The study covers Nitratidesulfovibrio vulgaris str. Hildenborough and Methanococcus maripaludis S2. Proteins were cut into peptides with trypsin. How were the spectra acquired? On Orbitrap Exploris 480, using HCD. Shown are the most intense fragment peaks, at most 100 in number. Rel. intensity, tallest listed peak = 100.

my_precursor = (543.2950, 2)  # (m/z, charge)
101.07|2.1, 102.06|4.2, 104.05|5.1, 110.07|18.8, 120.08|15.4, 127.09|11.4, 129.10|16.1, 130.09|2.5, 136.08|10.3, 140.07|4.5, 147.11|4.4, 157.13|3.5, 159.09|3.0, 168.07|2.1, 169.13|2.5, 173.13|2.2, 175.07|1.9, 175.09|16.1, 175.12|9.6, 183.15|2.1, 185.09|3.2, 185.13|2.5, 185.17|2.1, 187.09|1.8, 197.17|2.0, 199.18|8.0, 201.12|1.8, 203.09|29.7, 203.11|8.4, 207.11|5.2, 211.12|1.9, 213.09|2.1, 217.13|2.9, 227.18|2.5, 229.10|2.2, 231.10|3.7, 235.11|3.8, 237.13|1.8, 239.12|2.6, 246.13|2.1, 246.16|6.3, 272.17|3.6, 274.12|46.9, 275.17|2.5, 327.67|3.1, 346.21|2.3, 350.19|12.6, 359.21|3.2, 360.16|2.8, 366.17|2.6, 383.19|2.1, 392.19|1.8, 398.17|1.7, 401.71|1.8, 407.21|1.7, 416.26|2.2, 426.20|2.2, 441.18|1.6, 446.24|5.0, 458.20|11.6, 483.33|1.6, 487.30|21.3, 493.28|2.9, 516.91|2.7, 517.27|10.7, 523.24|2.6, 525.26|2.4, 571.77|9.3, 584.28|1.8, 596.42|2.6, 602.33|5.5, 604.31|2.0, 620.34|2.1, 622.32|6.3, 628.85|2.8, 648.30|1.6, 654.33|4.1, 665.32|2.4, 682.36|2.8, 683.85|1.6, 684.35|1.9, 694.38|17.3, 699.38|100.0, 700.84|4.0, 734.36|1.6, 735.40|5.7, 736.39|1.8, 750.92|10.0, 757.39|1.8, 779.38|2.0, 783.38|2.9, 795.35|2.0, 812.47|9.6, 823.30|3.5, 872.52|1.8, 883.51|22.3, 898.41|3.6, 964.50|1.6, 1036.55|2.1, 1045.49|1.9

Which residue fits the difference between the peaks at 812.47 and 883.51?
That is a gap of 71.04, so it matches alanine (A) (residue mass 71.04).

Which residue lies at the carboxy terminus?
Arginine, i.e. R.

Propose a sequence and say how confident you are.
AMALPDAAAVR (99%)

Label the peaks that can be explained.
imm. M 104.05, int(AL-CO) 157.13, a2 175.09, y1 175.12, int(PD-CO) 185.09, int(AL) 185.13, b2 203.09, int(PD) 213.09, a3 246.13, b3 274.12, y7++ 350.19, y4 416.26, int(PDAAA) 426.20, y5 487.30, y6 602.33, y7-NH3 682.36, y7 699.38, y8 812.47, y9 883.51
Probable co-eluting peptide: TESWVHTSVPFDEHAAEAR, charge 4, m/z 543.01; its peaks: b2 231.10, y2 246.16, y4 446.24, y5 517.27, y6 654.33, y7 783.38, y8 898.41